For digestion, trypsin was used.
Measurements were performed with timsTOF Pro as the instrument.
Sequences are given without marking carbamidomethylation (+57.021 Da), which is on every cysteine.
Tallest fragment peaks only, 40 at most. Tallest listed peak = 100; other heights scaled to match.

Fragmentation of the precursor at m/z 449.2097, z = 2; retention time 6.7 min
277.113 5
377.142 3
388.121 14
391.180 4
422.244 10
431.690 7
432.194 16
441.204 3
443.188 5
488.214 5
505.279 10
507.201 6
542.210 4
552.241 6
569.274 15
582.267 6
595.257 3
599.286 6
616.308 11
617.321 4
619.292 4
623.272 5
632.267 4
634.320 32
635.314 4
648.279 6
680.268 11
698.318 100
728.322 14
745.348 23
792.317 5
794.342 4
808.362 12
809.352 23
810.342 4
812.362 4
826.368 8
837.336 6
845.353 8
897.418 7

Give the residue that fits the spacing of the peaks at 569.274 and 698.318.
Here the gap is 129.044, a match for glutamate (E) with its residue mass of 129.043.

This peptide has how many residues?
It has 7 residues.

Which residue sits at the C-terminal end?
Lysine, written K.

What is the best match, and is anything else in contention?
AQEM[Oxidation]FQK, 0.98

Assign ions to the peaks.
{"422.24": "y3", "505.28": "y4-CH4SO", "552.24": "y4-NH3", "569.27": "y4", "634.32": "y5-CH4SO", "698.32": "y5", "808.36": "y6-H2O", "809.35": "y6-NH3", "826.37": "y6", "897.42": "parent"}